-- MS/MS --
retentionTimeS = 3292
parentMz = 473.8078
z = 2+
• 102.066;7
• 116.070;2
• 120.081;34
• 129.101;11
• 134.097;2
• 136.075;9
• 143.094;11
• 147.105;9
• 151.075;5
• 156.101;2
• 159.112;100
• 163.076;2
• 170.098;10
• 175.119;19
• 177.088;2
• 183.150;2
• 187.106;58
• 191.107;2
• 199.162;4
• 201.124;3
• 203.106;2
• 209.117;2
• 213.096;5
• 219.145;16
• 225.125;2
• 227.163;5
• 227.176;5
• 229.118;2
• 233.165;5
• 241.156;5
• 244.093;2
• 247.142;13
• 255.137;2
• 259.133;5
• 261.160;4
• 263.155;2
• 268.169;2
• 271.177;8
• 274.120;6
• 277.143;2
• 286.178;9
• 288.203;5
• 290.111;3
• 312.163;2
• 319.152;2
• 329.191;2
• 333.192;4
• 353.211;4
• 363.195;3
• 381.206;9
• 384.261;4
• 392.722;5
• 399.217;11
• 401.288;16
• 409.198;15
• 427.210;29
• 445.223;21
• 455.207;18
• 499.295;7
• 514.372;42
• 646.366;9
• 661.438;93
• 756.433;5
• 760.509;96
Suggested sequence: SVVFIILR
How sure: 99%
Precursor mass error: -0.1 ppm | Share of listed intensity explained: 63% | Backbone bonds with an ion: 6 of 7 | Order taken from the database: S1-V2
Fragment annotation:
m/z 120.08: Imm-F
m/z 159.11: a(2)
m/z 175.12: y(1)
m/z 187.11: b(2)
m/z 227.18: internal-II
m/z 233.17: internal-FI-CO
m/z 261.16: internal-FI
m/z 268.17: b(3)-H2O
m/z 271.18: y(2)-NH3
m/z 286.18: b(3)
m/z 288.20: y(2)
m/z 384.26: y(3)-NH3
m/z 401.29: y(3)
m/z 514.37: y(4)
m/z 661.44: y(5)
m/z 760.51: y(6)

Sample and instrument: Digestion of the proteins employed trypsin.